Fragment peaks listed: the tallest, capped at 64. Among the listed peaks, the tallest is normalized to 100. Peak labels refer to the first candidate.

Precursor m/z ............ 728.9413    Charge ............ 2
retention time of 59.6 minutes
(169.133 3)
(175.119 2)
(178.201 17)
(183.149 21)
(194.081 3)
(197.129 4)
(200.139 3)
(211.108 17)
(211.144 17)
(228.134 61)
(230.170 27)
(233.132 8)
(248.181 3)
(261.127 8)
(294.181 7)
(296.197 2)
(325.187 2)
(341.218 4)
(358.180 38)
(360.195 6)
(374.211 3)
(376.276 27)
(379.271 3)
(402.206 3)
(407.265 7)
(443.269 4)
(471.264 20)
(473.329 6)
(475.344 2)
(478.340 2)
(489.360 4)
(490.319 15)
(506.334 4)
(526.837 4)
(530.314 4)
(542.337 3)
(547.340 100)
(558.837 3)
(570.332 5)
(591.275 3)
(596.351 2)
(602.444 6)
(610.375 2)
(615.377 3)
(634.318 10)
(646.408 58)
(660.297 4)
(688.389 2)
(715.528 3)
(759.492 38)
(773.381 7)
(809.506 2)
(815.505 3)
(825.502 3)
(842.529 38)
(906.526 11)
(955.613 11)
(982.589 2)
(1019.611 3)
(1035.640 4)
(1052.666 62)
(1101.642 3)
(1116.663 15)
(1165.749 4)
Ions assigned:
376.276	y1
490.319	y2
547.340	y3
646.408	y4
759.492	y5
906.526	y6
1019.611	y7
1116.663	y8
558.837	y8++
615.377	y9++
228.134	b2
341.218	b3
530.314	y3-NH3
842.529	y6-CH4SO
955.613	y7-CH4SO
1052.666	y8-CH4SO
526.837	y8-CH4SO++
1165.749	y9-CH4SO
211.108	b2-NH3
200.139	a2
183.149	int IP-CO
211.144	int IP
233.132	int IM[Oxidation]-CO
261.127	int IM[Oxidation]
358.180	int PIM[Oxidation]
360.195	int M[Oxidation]LV
374.211	int IM[Oxidation]L
471.264	int IPIM[Oxidation]
570.332	int PIM[Oxidation]LV
230.170	tag ion
First choice: VQIPIM[Oxidation]LVGNK[TMT6plex] (confident, 99%)
Modifications: oxidation on M6 and a TMT 6/10/11-plex tag on K11
Formula: C63[13C]4H118N15[15N]O17S
Monoisotopic mass: 1455.8686 Da
Source protein: GTP-binding protein Rheb (Rheb, Q921J2)
Residues: 110-120
Organism: Mus musculus
Order taken from the database: V1-Q2

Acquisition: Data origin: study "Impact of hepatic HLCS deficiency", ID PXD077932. Source species: Mus musculus. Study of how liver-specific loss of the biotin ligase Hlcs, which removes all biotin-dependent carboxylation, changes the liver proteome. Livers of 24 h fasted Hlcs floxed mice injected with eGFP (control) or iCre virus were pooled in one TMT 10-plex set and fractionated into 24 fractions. Experimental condition: run type: fraction series; material: liver; genotype: Hlcs floxed; time: 24 h fasted; tmt mix: eGFP-injected control and iCre-injected Hlcs liver knockout; fraction: 7. Proteolytic enzyme: trypsin. The peptide ions were fragmented by HCD; the mass spectrometer was Orbitrap Fusion Lumos.